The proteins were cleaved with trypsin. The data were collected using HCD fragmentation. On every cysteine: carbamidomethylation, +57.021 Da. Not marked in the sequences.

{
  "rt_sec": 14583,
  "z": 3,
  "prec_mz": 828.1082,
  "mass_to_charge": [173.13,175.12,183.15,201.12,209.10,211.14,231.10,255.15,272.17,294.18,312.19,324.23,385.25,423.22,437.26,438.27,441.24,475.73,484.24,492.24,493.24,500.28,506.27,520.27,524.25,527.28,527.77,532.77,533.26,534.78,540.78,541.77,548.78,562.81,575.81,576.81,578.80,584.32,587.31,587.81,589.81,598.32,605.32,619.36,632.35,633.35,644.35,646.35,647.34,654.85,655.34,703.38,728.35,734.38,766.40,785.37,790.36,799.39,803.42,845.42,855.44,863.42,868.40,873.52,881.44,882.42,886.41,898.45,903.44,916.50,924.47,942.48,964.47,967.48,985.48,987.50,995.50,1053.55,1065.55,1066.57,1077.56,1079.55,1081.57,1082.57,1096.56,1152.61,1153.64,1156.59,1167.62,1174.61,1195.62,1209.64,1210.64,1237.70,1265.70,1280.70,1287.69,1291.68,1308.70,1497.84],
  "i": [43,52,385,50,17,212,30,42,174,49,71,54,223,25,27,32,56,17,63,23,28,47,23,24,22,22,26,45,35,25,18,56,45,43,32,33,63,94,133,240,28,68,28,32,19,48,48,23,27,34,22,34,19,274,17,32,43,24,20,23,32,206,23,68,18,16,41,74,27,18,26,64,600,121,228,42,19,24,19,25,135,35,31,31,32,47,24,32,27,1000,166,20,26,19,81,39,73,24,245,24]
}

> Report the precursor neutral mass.
That works out to 2481.303 Da: (m/z − 1.00728) × 3.

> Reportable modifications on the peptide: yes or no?
Yes: carbamylation on the N-terminus.

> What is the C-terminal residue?
Residue: arginine (R).

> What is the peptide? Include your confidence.
(carb)-VTGNFKHASPILPITEFSDIPR, probability 0.98

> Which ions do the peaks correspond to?
175.12 = y1; 183.15 = int(PI-CO); 209.10 = int(HA); 211.14 = int(PI); 231.10 = int(TE); 255.15 = y2-NH3; 272.17 = y2; 294.18 = int(PIT-H2O); 312.19 = int(PIT); 324.23 = int(PIL); 385.25 = y3; 441.24 = int(PITE); 484.24 = b9-H2O^2+; 493.24 = b9^2+; 500.28 = y4; 532.77 = b10-H2O^2+; 533.26 = b10-NH3^2+; 541.77 = b10^2+; 578.80 = y10-H2O^2+; 587.31 = y5; 587.81 = y10^2+; 589.81 = b11-NH3^2+; 598.32 = b11^2+; 644.35 = y11^2+; 646.35 = b12-NH3^2+; 654.85 = b12^2+; 703.38 = b13^2+; 734.38 = y6; 845.42 = y7-H2O; 863.42 = y7; 898.45 = b8; 964.47 = y8; 967.48 = b9-H2O; 985.48 = b9; 1077.56 = y9; 1156.59 = y10-H2O; 1167.62 = a11; 1174.61 = y10; 1195.62 = b11; 1280.70 = a12; 1287.69 = y11; 1291.68 = b12-NH3; 1308.70 = b12; 1497.84 = y13